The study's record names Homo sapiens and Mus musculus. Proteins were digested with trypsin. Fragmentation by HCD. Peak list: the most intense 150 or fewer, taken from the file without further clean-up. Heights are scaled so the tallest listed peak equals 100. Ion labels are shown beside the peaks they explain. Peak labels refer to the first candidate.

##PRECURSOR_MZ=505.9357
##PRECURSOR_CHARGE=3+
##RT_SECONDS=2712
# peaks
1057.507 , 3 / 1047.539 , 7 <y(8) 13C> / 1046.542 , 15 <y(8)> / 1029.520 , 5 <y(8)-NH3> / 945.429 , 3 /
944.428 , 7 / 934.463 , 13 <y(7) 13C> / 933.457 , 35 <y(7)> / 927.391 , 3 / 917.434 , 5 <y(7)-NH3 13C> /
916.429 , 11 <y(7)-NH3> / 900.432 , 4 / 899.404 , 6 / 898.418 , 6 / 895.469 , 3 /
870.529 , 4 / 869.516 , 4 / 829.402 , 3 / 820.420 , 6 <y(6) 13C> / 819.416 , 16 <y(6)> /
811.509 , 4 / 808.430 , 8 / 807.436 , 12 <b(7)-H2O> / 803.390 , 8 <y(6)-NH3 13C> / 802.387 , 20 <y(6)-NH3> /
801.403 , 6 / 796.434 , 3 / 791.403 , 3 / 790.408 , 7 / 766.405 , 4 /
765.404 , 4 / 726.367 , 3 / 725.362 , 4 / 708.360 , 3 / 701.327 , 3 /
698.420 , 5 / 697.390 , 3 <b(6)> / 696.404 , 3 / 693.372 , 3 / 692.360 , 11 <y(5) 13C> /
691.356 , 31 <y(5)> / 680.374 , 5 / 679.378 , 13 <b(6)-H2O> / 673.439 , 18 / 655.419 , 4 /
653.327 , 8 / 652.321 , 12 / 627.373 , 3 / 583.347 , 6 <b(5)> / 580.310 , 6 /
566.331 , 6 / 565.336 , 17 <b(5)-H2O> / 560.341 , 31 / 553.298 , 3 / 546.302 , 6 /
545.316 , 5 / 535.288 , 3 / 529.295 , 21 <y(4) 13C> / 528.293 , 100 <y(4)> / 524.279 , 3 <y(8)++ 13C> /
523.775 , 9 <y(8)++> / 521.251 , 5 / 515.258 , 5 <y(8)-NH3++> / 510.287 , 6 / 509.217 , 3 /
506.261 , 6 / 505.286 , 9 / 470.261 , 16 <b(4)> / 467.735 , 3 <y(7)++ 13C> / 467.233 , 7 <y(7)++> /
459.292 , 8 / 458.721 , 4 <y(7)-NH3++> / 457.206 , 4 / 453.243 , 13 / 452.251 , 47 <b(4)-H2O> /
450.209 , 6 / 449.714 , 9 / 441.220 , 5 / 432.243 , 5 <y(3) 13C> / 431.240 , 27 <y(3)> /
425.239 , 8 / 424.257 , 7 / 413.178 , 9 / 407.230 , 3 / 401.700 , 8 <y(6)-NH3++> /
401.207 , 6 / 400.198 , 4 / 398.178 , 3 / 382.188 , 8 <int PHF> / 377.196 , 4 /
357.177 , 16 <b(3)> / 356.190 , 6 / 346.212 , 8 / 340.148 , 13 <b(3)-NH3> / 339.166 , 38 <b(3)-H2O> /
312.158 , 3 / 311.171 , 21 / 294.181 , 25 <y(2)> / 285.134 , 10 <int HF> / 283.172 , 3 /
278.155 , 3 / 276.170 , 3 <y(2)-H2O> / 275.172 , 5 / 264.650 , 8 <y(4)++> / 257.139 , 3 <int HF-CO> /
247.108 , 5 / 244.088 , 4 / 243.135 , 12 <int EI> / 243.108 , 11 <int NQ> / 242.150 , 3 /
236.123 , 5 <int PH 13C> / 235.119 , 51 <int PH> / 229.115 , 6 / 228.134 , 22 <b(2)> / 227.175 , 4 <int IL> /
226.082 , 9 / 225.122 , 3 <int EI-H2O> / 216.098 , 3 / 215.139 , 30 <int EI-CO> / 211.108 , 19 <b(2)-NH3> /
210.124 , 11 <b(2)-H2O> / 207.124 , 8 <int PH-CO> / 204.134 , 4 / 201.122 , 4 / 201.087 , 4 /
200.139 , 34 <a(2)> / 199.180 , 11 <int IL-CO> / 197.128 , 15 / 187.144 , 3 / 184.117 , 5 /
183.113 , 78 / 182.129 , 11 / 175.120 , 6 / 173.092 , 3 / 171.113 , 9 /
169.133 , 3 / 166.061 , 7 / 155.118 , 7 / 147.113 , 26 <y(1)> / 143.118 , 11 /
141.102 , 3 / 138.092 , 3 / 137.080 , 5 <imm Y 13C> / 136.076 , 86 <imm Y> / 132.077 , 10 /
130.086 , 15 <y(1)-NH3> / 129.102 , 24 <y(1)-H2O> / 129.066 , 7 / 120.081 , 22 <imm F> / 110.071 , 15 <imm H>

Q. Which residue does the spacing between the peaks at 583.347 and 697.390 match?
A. The gap amounts to 114.043; the matching residue is asparagine (N) at residue mass 114.043.

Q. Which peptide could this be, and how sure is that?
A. QVEILNQYPHFK (confidence 0.99)

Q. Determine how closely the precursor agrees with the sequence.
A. Since the calculated m/z is 505.9367, the error works out to -1.9 ppm.

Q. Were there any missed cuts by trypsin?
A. Zero missed sites.

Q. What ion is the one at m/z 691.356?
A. It is y(5) at m/z 691.356: the last 5 residues (YPHFK), charge 1+.